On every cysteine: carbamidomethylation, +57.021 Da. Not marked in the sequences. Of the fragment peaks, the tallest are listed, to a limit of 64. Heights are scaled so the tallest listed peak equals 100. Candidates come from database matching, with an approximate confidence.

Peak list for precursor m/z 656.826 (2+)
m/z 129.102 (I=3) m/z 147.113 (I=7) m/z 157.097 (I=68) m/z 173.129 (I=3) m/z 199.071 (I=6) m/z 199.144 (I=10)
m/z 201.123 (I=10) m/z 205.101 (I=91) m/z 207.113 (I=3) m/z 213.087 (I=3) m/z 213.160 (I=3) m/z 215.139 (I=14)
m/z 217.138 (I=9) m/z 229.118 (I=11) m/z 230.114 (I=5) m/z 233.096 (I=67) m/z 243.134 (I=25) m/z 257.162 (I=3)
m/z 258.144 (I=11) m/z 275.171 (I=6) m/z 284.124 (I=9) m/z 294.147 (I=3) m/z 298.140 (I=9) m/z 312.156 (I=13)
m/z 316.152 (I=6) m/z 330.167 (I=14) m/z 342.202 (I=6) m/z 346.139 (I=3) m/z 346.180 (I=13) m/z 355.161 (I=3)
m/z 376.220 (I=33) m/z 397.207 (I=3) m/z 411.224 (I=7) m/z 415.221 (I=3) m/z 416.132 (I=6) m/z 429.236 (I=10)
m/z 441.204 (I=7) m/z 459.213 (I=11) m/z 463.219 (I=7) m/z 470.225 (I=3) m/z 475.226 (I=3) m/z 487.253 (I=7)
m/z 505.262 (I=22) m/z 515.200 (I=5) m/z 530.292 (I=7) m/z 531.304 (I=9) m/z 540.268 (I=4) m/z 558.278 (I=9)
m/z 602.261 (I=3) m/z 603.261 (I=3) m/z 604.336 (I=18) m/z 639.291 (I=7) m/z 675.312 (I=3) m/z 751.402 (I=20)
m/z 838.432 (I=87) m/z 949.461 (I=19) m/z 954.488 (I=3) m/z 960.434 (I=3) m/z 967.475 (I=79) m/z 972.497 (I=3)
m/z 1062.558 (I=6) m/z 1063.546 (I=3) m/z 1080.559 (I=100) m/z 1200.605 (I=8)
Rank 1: TMLESFVETQK (99%)
Modified residues: none; Chemical formula: C57H93N13O20S; Share of listed intensity explained: 72%; Measured neutral mass: 1311.637 Da
Fragment annotation: y1-18 129.102, y1 147.113, internal-VE-28 201.123, a2 205.101, internal-LE-28 215.139, internal-VE 229.118, internal-TQ 230.114, b2 233.096, internal-LE 243.134, y2-18 257.162, y2-17 258.144, y2 275.171, internal-LES-18 312.156, internal-LES 330.167, b3 346.180, y3 376.220, internal-ESFV 463.219, b4 475.226, y4-18 487.253, y4 505.262, y5 604.336, y6 751.402, y7 838.432, y8-18 949.461, y8 967.475, y9 1080.559

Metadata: Species in the dataset: Spodoptera frugiperda and Trichoplusia ni. Digestion was done with trypsin. Fragments with a clear isotope pattern were recalculated as singly charged ions.